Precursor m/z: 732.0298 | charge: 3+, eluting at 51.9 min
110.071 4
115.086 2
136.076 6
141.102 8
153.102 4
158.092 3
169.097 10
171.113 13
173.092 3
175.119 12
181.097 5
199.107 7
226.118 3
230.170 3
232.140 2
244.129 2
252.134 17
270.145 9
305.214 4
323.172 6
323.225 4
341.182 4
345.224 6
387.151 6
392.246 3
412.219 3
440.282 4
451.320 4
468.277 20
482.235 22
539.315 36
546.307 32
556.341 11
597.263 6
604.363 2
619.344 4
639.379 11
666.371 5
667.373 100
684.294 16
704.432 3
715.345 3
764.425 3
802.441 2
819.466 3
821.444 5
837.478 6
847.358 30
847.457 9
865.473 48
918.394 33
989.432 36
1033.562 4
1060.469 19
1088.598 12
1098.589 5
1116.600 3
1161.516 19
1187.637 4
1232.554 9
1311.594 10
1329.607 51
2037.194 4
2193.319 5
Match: (+304.21)-YAQPTPATAAAYSDSYGR - 99%
Modifications: a TMTpro tag on the N-terminus
Monoisotopic mass: 2193.0663 Da
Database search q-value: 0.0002
Neutral mass: 2193.068 Da
Order taken from the database: S15-Y16
Fragment matches: 136.076 -> Y immonium; 141.102 -> int PA-CO; 158.092 -> y1-NH3; 169.097 -> int PA; 171.113 -> int PT-CO; 173.092 -> int AT; 175.119 -> y1; 181.097 -> int PT-H2O; 199.107 -> int PT; 226.118 -> int QP; 232.140 -> y2; 244.129 -> int ATA; 252.134 -> int TPA-H2O; 270.145 -> int TPA; 305.214 -> intact tag; 341.182 -> int PATA; 412.219 -> int PATAA; 440.282 -> a1; 468.277 -> b1; 482.235 -> y4; 539.315 -> b2; 597.263 -> y5; 639.379 -> a3; 667.373 -> b3; 684.294 -> y6; 764.425 -> b4; 837.478 -> a5; 847.358 -> y7; 847.457 -> b5-H2O; 865.473 -> b5; 918.394 -> y8; 989.432 -> y9; 1033.562 -> b7; 1060.469 -> y10; 1116.600 -> b8-H2O; 1161.516 -> y11; 1187.637 -> b9-H2O; 1232.554 -> y12; 1311.594 -> y13-H2O; 1329.607 -> y13

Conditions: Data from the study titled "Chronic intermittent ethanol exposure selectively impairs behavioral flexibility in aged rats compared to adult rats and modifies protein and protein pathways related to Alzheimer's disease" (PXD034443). Material from Rattus norvegicus was analysed. Sample conditions: material: hippocampus; time: young adult (8 weeks old at start); tmt mix: ethanol gavage and water gavage rats; fraction: 21. The proteins underwent trypsin digestion. Data were collected on Q Exactive HF.